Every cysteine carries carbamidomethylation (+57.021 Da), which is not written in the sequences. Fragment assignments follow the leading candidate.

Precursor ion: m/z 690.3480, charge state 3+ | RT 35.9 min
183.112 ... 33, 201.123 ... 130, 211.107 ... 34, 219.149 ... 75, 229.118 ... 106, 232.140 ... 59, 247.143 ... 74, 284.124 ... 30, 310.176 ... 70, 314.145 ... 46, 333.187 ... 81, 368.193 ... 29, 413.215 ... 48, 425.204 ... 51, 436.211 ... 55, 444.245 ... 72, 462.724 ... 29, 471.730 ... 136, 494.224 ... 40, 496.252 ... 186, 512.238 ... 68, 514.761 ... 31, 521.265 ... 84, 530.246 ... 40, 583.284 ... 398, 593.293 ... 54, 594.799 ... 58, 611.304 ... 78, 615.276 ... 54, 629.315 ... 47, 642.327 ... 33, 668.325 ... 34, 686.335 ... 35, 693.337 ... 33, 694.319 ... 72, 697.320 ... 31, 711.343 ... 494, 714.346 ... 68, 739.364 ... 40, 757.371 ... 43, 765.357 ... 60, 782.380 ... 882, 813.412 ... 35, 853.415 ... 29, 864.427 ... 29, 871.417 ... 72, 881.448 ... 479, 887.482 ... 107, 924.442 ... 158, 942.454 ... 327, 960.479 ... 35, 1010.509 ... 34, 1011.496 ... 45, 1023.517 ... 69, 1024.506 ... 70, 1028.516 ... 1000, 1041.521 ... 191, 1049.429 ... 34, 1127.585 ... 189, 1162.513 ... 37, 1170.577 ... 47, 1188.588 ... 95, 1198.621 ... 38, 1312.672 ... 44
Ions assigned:
1028.52 → y9
782.38 → y7
711.34 → y6
881.45 → y8
583.28 → y5
942.45 → b10
1041.52 → b11
1127.59 → y10
496.25 → y4
924.44 → b10-H2O
201.12 → a2
229.12 → b2
1188.59 → b12
333.19 → y3
611.30 → b6-H2O
219.15 → internal VF-CO
247.14 → internal VF
694.32 → y6-NH3
871.42 → b9
310.18 → b3-H2O
1023.52 → b11-H2O
512.24 → b5-H2O
765.36 → y7-NH3
232.14 → y2
425.20 → b4-H2O
1170.58 → b12-H2O
629.32 → b6
314.15 → internal GANA
1011.50 → y9-NH3
1312.67 → y12
757.37 → b8
530.25 → b5
739.36 → b8-H2O
1198.62 → y11
686.34 → b7
668.33 → b7-H2O
211.11 → b2-H2O
1010.51 → y9-H2O
693.34 → y6-H2O
514.76 → y9(2+)
864.43 → y8-NH3
Likeliest peptide: EVVDSVGANAVFVAQSYTGR
Confidence in the match: near certain
Mods: none
Intensity explained: 84%
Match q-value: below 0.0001
Precursor neutral mass: 2068.022 Da
Stretches of unproven order: E1-V2, V3-S5, G19-R20

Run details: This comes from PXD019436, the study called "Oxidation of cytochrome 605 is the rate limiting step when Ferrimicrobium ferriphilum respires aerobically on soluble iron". The sample is from Ferrimicrobium acidiphilum DSM 19497. Sample details: strain: DSM 19497; material: cells. The proteins were cleaved with trypsin. The spectra come from Orbitrap Fusion, and fragmentation was by HCD.